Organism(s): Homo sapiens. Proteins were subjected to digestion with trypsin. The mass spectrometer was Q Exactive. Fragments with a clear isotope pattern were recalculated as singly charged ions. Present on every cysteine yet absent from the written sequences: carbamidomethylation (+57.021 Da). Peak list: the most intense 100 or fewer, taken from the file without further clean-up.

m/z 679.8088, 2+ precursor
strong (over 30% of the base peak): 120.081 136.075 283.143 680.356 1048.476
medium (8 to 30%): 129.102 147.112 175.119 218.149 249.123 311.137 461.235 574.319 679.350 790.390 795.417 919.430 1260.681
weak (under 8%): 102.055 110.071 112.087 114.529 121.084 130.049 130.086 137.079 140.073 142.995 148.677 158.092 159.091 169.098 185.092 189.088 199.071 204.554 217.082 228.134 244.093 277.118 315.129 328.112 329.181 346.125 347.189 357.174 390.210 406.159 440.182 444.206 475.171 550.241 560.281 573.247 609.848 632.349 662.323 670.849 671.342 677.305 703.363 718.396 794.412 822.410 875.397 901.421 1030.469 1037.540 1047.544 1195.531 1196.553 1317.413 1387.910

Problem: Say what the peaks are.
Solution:
147.112,y1
218.149,y2
347.189,y3
461.235,y4
574.319,y5
703.363,y6
790.390,y7
919.430,y8
1048.476,y9
1195.531,y10
311.137,b2
440.182,b3
129.102,y1-H2O
130.086,y1-NH3
329.181,y3-H2O
444.206,y4-NH3
901.421,y8-H2O
1030.469,y9-H2O
283.143,a2
189.088,ES-CO internal
199.071,ES-H2O internal
217.082,ES internal
228.134,IN internal
244.093,NE internal
249.123,FE-CO internal
277.118,FE internal
315.129,NEA internal
328.112,EES-H2O internal
346.125,EES internal
357.174,EIN internal
406.159,FEE internal
102.055,imm. E
120.081,imm. F
136.075,imm. Y
121.084,imm. F isotope
137.079,imm. Y isotope

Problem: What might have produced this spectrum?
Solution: YFEESEINEAK
Confidence: 99%
Alternatives: none close

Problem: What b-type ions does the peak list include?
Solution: b2 and b3.

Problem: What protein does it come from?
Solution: Sterile alpha motif domain-containing protein 9-like (SAMD9L, Q8IVG5), residues 271 to 281.